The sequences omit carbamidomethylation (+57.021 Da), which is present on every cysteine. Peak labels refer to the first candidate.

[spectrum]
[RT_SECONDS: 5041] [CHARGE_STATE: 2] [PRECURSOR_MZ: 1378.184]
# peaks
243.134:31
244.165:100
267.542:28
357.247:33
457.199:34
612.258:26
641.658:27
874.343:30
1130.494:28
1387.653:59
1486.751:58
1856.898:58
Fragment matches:
243.134 internal LE
244.165 y_2
357.247 y_3
1387.653 y_12
1486.751 y_13
1856.898 y_16
Rank 1: VTLELGGNDPCIVCEDVDIDAIIPK
Reliability: 60%
Next best: none

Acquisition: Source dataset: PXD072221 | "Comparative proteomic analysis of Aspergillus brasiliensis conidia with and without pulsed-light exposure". Organism(s): Aspergillus brasiliensis CBS 101740. The sample: strain: CBS 101740; material: conidia; treatment: pulsed light; dose: 1.24 J/cm2. enzyme=trypsin. Acquired on Q Exactive HF.